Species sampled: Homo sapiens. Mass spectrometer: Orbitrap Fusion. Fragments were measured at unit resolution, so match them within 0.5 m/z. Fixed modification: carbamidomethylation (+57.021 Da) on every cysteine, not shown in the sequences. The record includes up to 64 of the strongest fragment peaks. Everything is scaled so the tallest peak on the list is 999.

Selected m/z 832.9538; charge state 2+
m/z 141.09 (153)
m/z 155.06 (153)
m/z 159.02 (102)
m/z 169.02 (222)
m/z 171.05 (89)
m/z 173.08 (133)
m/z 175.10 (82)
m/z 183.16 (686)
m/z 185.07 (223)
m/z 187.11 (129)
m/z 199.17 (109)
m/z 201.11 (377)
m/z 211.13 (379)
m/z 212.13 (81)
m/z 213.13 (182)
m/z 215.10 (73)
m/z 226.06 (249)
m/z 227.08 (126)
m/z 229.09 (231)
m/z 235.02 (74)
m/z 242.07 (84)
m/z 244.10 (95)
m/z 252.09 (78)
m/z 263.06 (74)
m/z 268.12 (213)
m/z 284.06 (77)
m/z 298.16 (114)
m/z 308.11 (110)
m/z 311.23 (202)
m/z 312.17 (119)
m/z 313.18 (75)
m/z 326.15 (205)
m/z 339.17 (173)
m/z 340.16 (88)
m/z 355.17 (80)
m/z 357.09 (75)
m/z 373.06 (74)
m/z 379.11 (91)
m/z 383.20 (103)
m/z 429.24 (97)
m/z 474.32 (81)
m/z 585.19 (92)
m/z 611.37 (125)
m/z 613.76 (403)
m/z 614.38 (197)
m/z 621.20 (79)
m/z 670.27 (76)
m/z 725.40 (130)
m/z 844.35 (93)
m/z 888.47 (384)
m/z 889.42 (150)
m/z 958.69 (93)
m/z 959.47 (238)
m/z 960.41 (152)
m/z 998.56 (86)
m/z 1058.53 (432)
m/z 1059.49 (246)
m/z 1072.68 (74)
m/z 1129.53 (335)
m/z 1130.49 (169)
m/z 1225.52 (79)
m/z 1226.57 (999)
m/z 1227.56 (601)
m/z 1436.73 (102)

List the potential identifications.
EVPLPAGIYNLDDLK[Label:13C(6)15N(2)]
Estimated probability: 0.99

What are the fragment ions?
mz,ion
155.06,y1
201.11,a2
211.13,b2-H2O
229.09,b2
268.12,y2
298.16,a3
308.11,b3-H2O
326.15,b3
383.20,y3
611.37,y5
613.76,y11 2+
670.27,y12 2+
725.40,y6
888.47,y7
889.42,y7 iso1
1058.53,y9
1059.49,y9 iso1
1129.53,y10
1130.49,y10 iso1
1226.57,y11
1227.56,y11 iso1
1436.73,y13